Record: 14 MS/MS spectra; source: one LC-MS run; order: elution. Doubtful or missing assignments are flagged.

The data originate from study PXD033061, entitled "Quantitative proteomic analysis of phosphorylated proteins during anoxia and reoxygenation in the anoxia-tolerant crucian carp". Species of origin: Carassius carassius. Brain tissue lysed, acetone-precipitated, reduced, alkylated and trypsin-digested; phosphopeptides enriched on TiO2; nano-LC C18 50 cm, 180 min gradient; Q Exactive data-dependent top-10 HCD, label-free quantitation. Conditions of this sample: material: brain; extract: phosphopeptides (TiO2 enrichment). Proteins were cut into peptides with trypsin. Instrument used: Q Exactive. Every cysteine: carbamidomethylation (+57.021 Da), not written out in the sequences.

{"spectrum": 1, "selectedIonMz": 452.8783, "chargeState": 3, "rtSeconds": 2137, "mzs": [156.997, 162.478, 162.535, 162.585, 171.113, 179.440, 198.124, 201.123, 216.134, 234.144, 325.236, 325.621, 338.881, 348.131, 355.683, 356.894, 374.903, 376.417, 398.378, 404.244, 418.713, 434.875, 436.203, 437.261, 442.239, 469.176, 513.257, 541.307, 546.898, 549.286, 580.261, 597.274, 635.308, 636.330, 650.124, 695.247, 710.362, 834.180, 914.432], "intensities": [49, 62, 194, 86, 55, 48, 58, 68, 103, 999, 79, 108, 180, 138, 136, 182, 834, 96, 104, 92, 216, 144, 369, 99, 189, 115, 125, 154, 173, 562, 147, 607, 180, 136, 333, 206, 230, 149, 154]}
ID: KS[+79.9663]FDHLISDSK
Certainty: highly likely
Modifications: phosphorylation on S2
Formula: C56H90N15O22P
Precursor mass error: +0.6 ppm
Bonds covered: 4 of 10
Fragment annotation:
b(2)-98: 198.124
int. IS: 201.123
y(2)-18: 216.134
y(2): 234.144
b(5)(2+): 348.131
b(6)-98(2+): 355.683
y(4): 436.203
b(9)-98(2+): 513.257
y(5): 549.286
b(5)-98: 597.274
b(5): 695.247
b(6)-98: 710.362

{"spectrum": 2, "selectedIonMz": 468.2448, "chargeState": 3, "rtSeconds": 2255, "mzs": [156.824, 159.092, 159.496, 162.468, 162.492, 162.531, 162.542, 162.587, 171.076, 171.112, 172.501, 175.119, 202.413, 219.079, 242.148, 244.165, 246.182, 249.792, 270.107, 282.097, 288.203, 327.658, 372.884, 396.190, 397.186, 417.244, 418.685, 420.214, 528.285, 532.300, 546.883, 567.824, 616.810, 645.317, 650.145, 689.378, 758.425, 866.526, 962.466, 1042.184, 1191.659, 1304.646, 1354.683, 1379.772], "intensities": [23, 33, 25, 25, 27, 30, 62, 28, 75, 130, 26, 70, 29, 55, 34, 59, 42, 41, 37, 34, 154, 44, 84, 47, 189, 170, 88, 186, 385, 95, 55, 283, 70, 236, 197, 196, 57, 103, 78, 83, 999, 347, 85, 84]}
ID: LGAAGS[+79.9663]PKLPQAGR
Certainty: highly likely
Modifications: phosphorylation on S6
Formula: C57H100N19O20P
Precursor mass error: -0.3 ppm
Bonds covered: 6 of 13
From protein: RNA-binding protein 25 (rbm25a, A0A6P6L438)
Fragment annotation:
b(2): 171.112
y(1): 175.119
b(3): 242.148
y(5): 528.285
y(11)-98(2+): 532.300
y(12)-98(2+): 567.824
y(12)(2+): 616.810
y(13)(2+): 645.317
y(8): 866.526
y(13)-98: 1191.659

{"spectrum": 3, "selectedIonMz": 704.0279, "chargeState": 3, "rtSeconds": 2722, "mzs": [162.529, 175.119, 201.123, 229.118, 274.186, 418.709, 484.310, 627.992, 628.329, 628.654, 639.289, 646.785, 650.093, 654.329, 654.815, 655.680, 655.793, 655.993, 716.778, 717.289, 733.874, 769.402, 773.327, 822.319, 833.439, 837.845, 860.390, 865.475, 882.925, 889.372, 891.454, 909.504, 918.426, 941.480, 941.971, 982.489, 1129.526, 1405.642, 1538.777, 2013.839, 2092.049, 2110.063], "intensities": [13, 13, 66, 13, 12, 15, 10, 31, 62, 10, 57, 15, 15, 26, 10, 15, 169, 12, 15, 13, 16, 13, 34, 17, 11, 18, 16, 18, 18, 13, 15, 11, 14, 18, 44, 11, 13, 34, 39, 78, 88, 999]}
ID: none found

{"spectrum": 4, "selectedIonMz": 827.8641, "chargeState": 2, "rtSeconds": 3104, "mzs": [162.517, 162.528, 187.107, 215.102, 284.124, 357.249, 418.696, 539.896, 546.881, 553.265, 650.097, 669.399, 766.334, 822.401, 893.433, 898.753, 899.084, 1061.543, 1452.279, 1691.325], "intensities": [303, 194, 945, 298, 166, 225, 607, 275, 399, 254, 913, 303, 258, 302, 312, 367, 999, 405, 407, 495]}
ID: VSSSSVNSVDSMSNSAP
Certainty: about even
Fragment annotation:
b(2): 187.107

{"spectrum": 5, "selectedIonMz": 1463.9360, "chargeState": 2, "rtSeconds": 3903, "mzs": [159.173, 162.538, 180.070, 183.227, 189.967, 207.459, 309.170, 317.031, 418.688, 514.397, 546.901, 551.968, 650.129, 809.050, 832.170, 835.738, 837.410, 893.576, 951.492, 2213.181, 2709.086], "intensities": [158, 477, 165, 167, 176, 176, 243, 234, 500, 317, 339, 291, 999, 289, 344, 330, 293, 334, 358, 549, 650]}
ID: unassigned

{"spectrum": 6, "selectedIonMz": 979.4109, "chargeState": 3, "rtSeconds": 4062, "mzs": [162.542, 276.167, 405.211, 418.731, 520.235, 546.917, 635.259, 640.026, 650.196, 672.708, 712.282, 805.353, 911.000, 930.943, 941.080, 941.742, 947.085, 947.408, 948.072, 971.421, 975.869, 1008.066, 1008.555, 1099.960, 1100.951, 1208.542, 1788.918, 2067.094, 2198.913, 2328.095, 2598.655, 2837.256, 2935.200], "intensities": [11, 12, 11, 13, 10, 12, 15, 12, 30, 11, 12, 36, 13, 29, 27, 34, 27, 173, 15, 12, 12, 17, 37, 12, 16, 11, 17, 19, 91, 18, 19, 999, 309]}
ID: [-17.0265]-QIAESKEEMSIARPHVS[+79.9663]DDDDDETR
Certainty: highly likely
Could also be: [-17.0265]-QIAESKEEMS[+79.9663]IARPHVSDDDDDETR (less likely)
The site of the modification is ambiguous.
Modifications: cyclisation to pyroglutamate on the N-terminus and phosphorylation on S17
Formula: C115H183N34O52PS
Precursor mass error: -2.4 ppm
Bonds covered: 4 of 24
Fragment annotation, assuming the first:
y(2): 276.167
y(3): 405.211
y(4): 520.235
y(5): 635.259
y(14)-98(2+): 805.353
y(19)-98(2+): 1099.960
y(19)-98: 2198.913

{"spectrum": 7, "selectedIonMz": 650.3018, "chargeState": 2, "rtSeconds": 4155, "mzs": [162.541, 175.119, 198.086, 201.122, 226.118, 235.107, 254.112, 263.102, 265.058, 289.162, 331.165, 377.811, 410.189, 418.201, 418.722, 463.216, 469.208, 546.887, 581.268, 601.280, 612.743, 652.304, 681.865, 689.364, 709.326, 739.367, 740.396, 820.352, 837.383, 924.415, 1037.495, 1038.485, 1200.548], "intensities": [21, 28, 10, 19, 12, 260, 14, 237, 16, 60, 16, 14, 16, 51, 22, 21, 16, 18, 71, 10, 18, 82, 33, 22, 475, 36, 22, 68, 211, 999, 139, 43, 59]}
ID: unassigned

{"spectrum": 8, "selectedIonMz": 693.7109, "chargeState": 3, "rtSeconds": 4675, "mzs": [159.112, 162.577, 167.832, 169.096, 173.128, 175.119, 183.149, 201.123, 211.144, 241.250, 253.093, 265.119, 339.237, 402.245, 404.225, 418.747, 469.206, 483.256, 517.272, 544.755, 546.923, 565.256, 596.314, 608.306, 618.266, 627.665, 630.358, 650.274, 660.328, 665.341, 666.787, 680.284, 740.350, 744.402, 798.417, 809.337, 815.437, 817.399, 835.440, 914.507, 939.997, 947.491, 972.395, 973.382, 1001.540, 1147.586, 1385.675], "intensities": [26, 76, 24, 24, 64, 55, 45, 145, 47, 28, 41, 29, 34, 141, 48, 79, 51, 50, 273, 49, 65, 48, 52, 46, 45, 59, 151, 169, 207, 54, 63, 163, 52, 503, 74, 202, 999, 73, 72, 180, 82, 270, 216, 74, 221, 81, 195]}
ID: no confident match

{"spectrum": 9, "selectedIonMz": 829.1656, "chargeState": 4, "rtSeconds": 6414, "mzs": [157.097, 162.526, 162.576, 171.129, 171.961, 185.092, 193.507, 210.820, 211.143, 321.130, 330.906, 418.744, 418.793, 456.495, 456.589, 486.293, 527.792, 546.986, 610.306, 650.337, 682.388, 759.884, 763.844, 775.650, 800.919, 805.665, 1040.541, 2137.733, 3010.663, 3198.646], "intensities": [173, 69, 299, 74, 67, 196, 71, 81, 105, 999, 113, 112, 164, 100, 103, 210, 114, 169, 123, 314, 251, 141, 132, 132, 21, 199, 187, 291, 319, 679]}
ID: unassigned

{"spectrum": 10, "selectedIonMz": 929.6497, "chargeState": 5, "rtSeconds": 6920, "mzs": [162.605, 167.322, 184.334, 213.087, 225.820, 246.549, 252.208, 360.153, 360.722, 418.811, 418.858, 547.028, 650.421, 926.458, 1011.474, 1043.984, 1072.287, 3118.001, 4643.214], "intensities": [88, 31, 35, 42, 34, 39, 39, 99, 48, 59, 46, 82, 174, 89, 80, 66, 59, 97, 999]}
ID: no confident match

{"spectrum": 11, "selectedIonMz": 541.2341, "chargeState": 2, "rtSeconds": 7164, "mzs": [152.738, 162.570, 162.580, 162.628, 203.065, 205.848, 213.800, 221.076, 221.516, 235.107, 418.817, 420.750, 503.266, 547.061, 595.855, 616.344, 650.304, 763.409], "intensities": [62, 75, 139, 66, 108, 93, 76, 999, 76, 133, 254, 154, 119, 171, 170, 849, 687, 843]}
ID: unknown

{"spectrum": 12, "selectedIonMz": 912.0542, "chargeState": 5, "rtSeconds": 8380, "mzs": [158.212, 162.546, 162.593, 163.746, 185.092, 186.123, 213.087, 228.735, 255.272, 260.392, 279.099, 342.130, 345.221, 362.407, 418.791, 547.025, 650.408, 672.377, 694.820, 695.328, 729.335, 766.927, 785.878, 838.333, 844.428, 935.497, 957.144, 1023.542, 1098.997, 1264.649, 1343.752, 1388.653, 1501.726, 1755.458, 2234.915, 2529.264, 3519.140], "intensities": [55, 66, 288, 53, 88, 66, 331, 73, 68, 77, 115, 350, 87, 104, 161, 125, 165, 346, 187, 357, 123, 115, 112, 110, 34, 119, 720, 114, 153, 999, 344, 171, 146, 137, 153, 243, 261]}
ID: no peptide assigned

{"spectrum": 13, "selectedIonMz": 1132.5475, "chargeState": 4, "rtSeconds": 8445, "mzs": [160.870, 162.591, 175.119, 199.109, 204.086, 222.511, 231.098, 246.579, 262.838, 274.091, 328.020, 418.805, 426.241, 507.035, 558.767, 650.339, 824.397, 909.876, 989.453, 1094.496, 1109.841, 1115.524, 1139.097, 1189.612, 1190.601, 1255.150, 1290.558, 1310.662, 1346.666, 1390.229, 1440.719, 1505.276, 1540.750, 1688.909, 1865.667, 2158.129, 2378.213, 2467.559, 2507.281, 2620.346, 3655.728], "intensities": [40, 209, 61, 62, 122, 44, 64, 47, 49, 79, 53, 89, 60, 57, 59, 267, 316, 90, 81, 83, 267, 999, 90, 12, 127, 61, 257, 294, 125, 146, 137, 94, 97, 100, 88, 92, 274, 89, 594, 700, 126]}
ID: unknown

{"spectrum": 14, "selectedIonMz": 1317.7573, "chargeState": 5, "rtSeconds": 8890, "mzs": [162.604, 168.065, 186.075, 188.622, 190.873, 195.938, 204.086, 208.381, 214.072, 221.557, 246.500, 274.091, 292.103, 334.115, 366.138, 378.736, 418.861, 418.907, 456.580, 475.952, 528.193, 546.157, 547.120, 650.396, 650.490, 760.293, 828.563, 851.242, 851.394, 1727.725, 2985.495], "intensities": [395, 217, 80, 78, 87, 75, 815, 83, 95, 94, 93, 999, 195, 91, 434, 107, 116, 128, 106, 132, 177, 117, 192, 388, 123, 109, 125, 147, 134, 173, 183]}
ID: not identified